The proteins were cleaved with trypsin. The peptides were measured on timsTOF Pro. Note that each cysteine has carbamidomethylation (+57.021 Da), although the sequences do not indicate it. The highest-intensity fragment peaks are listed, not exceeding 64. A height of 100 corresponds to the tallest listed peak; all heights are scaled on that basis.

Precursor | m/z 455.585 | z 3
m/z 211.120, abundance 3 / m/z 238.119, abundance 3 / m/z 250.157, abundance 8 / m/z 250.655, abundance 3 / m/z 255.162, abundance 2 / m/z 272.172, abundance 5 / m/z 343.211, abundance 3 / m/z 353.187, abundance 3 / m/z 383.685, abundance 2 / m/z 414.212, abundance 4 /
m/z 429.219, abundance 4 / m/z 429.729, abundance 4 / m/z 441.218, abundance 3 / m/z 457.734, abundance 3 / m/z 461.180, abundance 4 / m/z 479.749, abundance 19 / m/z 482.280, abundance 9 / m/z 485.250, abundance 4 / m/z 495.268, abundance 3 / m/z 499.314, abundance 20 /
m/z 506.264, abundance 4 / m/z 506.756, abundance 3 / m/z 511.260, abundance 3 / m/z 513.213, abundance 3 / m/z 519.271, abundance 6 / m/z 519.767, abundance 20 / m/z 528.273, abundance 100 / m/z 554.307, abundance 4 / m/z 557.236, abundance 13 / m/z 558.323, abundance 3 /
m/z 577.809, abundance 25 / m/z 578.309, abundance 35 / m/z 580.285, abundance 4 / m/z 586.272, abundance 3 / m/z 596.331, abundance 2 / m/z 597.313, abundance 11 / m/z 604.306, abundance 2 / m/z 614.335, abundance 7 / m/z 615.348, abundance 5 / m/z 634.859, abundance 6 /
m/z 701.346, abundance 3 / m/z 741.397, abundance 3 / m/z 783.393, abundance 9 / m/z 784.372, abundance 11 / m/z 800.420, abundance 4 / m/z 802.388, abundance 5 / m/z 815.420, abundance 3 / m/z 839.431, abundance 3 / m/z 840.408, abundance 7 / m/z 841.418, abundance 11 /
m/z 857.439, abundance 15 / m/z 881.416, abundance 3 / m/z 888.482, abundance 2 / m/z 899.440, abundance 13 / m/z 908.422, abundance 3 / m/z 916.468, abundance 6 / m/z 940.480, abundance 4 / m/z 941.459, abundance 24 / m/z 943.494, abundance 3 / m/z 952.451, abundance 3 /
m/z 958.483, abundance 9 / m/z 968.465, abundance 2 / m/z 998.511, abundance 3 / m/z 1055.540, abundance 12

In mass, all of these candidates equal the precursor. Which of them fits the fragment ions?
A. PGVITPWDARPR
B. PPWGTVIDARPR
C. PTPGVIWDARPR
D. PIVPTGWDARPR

Answer: D
The b and y ions that match come to 6 for A, 4 for B, 6 for C and 12 for D.

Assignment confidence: firm
Annotation: 528.273 is y9^2 | 578.309 is y10^2 iso1 | 577.809 is y10^2 | 941.459 is y8-17 | 519.767 is y9-17^2 | 499.314 is y4 | 479.749 is y8^2 | 857.439 is y7 | 557.236 is int PTGWD | 1055.540 is y9 | 597.313 is y5-17 | 783.393 is y6-17 | 482.280 is y4-17 | 958.483 is y8 | 250.157 is y4^2 | 614.335 is y5 | 840.408 is y7-17 | 519.271 is y9-18^2 | 272.172 is y2 | 429.219 is y7^2 | 800.420 is y6 | 940.480 is y8-18 | 839.431 is y7-18 | 596.331 is y5-18